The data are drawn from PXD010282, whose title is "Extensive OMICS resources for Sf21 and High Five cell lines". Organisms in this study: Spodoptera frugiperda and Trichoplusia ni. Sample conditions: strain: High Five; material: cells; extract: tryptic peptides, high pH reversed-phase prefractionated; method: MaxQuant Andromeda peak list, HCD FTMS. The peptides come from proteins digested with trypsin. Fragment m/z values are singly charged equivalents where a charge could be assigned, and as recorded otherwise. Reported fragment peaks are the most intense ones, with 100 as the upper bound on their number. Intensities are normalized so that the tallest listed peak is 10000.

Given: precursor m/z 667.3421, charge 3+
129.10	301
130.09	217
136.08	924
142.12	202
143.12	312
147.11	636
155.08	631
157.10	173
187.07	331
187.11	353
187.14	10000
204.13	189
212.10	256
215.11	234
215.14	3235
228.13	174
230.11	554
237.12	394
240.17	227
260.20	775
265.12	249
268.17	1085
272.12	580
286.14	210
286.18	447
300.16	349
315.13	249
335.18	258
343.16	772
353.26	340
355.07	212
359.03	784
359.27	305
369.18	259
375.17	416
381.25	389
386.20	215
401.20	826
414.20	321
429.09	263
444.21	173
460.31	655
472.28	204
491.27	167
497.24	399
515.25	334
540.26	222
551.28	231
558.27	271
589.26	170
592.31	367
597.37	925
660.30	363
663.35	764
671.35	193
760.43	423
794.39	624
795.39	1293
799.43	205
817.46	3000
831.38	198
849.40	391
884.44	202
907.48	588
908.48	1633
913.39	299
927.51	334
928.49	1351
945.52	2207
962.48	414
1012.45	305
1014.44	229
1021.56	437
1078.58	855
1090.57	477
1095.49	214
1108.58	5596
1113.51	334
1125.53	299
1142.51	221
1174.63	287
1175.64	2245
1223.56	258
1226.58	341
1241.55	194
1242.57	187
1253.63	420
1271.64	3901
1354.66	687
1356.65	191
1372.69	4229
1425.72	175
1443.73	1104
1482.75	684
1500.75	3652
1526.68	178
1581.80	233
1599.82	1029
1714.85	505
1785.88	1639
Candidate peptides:
1) TLADVGATYYQGYHTVLK (high)
Formula: C92H138N22O28
Error: -0.3 ppm
Explained intensity: 71%
Backbone bonds with an ion: 16 of 17
From protein: NPC intracellular cholesterol transporter 1 isoform X1 (LOC113497190, A0A7E5VWB4)
Residues: 1063-1080
Identified fragments:
- 129.10: y1-H2O
- 130.09: y1-NH3
- 136.08: imm(Y)
- 147.11: y1
- 157.10: int. VG
- 187.07: int. AD
- 187.14: a2
- 212.10: int. GAT-H2O
- 215.14: b2
- 228.13: int. VGA
- 230.11: int. GAT
- 237.12: int. TY-CO
- 260.20: y2
- 265.12: int. TY
- 268.17: b3-H2O
- 272.12: int. DVG
- 286.14: int. ADV
- 286.18: b3
- 300.16: int. LAD
- 343.16: int. ADVG
- 359.27: y3
- 401.20: b4
- 460.31: y4
- 597.37: y5
- 760.43: y6
- 817.46: y7
- 884.44: y16-H2O++
- 927.51: y8-H2O
- 928.49: y8-NH3
- 945.52: y8
- 1090.57: y9-H2O
- 1108.58: y9
- 1223.56: b12-NH3
- 1253.63: y10-H2O
- 1271.64: y10
- 1372.69: y11
- 1425.72: y12-H2O
- 1443.73: y12
- 1482.75: y13-H2O
- 1500.75: y13
- 1581.80: y14-H2O
- 1599.82: y14
- 1714.85: y15
- 1785.88: y16